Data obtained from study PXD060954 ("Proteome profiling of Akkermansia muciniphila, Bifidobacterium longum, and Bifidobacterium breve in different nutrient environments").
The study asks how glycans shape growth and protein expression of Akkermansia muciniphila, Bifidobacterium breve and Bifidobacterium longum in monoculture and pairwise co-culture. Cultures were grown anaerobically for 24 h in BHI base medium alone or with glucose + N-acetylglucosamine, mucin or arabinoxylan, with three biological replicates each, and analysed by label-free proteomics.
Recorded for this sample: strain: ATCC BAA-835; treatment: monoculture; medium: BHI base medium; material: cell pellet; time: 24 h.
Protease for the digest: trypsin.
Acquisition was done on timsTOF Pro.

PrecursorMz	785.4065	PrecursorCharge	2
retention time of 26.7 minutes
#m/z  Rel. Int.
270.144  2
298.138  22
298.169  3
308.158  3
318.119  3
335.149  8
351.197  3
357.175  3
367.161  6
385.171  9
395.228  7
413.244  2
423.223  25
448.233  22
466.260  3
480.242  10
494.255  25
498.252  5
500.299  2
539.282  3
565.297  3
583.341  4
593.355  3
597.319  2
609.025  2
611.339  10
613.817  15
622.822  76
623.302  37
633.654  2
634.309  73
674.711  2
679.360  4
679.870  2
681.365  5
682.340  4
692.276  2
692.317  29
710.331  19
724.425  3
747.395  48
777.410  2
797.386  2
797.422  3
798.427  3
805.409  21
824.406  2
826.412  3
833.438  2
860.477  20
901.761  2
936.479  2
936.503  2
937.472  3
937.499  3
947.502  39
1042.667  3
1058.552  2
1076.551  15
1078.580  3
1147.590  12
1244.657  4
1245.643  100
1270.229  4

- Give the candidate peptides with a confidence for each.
  [Gln->pyro-Glu]-QTLPAESLIWIC[Carbamidomethyl]R
Est. probability: 99%

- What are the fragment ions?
    298.138 internal PAE
  308.158 b3-H2O+
  318.119 y2-NH3+
  335.149 y2+
  385.171 internal PAES
  395.228 a4+
  423.223 b4+
  448.233 y3+
  494.255 b5+
  498.252 internal PAESL
  565.297 y9-H2O++
  611.339 internal PAESLI
  613.817 y10-H2O++
  622.822 y10++
  623.302 b6+
  634.309 y4+
  679.360 y11++
  682.340 a7+
  692.317 b7-H2O+
  710.331 b7+
  747.395 y5+
  805.409 b8-H2O+
  860.477 y6+
  936.503 b9+
  947.502 y7+
  1058.552 y8-H2O+
  1076.551 y8+
  1147.590 y9+
  1244.657 y10+